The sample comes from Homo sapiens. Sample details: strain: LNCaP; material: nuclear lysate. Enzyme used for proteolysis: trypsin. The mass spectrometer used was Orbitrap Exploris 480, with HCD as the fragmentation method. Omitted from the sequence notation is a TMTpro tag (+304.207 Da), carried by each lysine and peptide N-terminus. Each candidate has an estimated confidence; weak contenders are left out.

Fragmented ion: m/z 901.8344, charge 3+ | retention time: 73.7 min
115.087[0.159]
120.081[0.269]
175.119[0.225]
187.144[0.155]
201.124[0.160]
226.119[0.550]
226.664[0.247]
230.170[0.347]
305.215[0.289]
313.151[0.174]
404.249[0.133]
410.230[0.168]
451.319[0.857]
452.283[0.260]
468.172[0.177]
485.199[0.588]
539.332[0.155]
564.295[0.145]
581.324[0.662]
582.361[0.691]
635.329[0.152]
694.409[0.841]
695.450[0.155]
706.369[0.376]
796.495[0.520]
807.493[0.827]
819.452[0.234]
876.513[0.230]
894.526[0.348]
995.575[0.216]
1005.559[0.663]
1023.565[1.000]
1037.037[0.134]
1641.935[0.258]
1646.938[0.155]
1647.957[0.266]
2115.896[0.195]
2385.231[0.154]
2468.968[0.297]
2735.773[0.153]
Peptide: FELLSEPQSGDLTSVTLMK (prob. 99%)
Mods: only the fixed ones | Formula: C108[13C]14H201N23[15N]4O38S | Theoretical neutral mass: 2702.4698 Da | Precursor error: +4.3 ppm | Bonds covered: 10 of 18 | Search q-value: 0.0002 | Organism: Homo sapiens | Neutral mass: 2702.481 Da
Interpreted peaks:
120.08,F immonium
201.12,int LS
226.12,int PQ
305.22,tag ion
313.15,int PQS
451.32,y1
452.28,b1
485.20,int PQSGD
581.32,b2
582.36,y2
694.41,b3
695.45,y3
796.50,y4
807.49,b4
876.51,b5-H2O
894.53,b5
995.58,a6
1023.57,b6